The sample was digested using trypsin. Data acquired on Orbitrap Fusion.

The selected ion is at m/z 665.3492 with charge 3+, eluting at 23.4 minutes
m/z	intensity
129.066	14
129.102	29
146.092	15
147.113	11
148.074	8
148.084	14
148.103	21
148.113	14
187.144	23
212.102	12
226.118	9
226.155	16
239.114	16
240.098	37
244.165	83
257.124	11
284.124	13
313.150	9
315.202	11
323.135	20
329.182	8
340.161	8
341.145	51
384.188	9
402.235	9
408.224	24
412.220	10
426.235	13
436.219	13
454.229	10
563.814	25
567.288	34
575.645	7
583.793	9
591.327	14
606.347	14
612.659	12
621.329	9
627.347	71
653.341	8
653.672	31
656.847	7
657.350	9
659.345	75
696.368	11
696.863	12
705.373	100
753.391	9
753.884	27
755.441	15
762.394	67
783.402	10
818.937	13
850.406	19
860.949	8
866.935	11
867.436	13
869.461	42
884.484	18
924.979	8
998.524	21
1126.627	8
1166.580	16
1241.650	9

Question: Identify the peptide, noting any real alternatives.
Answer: QQTINPADKNEKPQSAPK
Confidence: 99%

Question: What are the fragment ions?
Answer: 705.373: y13++; 244.165: y2; 659.345: precursor-H2O+++; 627.347: y6; 762.394: y14++; 341.145: b3-NH3; 869.461: y16++; 240.098: b2-NH3; 567.288: b5-H2O; 129.102: y1-H2O; 753.884: y14-NH3++; 563.814: y10++; 998.524: y9; 850.406: b8-H2O; 884.484: y8; 226.155: y2-H2O; 239.114: b2-H2O; 755.441: y7; 426.235: internal-TINP; 818.937: y15++; 284.124: internal-PAD; 867.436: b16-H2O++ isotope; 212.102: internal-NP; 696.863: y13-NH3++; 257.124: b2; 315.202: y3; 696.368: y13-H2O++; 147.113: y1; 866.935: b16-H2O++; 454.229: b4-NH3; 412.220: internal-PADK; 226.118: internal-PQ; 313.150: internal-PQS; 384.188: internal-PQSA; 621.329: y11++; 1241.650: y11; 753.391: b7; 402.235: y4; 657.350: y12++ isotope; 340.161: b3-H2O; 1126.627: y10; 329.182: internal-TIN; 924.979: y17-NH3++; 860.949: y16-NH3++; 656.847: y12++

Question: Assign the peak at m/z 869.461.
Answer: That peak, m/z 869.461, is y16++: the last 16 residues (TINPADKNEKPQSAPK), charge 2+.

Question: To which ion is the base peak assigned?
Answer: The peak at m/z 705.373 comes from y13++, that is, the last 13 residues (PADKNEKPQSAPK), charge 2+.

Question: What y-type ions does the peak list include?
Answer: y1, y2, y3, y4, y6, y7, y8, y9, y10, y11, y12, y13, y14, y15 and y16.

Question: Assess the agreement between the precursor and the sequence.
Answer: We calculate m/z 665.3482, so the error is +1.5 ppm.